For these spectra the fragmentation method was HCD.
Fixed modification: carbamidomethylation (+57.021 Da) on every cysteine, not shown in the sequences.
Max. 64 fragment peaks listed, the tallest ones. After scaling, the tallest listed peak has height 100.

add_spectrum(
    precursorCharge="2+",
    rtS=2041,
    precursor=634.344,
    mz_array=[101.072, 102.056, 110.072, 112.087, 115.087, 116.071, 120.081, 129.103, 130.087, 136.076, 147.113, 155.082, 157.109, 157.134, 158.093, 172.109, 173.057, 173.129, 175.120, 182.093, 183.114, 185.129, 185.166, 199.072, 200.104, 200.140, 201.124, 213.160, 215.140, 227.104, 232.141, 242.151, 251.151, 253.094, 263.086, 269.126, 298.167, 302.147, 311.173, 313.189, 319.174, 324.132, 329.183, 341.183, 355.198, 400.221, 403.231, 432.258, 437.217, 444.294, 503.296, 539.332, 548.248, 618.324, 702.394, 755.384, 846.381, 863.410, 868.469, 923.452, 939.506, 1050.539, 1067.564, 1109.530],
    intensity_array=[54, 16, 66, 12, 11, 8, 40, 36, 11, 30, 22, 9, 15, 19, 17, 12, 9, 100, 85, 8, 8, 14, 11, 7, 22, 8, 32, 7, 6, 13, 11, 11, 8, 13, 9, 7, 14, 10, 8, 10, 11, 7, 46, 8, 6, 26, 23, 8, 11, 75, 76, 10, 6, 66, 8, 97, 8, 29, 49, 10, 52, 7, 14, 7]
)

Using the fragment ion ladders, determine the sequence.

Precursor m/z = 634.344, charge = 2+, neutral mass = 1266.673 Da.

y series, C-terminal end first, starting from the mass of water plus a proton (19.018):
y1 175.120: +156.102 = R
y2 232.141: +57.021 = G
y3 319.174: +87.033 = S
y4 432.258: +113.084 = L/I
y5 503.296: +71.038 = A
y6 618.324: +115.028 = D
y7 755.384: +137.060 = H
y8 868.469: +113.085 = L/I
y9 939.506: +71.037 = A
y10 1067.564: +128.058 = Q
Gap between the last y ion and the whole peptide (MH+): 200.12 = a gap (could be L/I + S, or T + V, in either order)

For the b series, read from the N-terminus and start from a proton (1.007):
b2 201.124: +200.117 = a gap (could be L/I + S, or T + V, in either order)
b3 329.183: +128.059 = Q
b4 400.221: +71.038 = A

What the steps support is <gap 200.117>QALHDALSGR; they leave the rest open. L is written for L/I.

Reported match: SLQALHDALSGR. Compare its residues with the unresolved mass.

200.117: SL, 200.116 by calculation
Peptide mass: 1266.668 Da (calculated).

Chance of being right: 0.99
Peak labels:
mz,ion
175.12,y1
232.14,y2
319.17,y3
432.26,y4
503.30,y5
618.32,y6
755.38,y7
868.47,y8
939.51,y9
1067.56,y10
201.12,b2
329.18,b3
400.22,b4
157.11,y1-H2O
158.09,y1-NH3
302.15,y3-NH3
1050.54,y10-NH3
183.11,b2-H2O
311.17,b3-H2O
173.13,a2
157.13,internal-AL-CO
172.11,internal-QA-CO
185.13,internal-AL
200.10,internal-QA
242.15,internal-LQ
251.15,internal-LH
253.09,internal-HD
313.19,internal-LQA
324.13,internal-HDA
437.22,internal-ALHD
101.07,immonium Q
110.07,immonium H
112.09,immonium R-NH3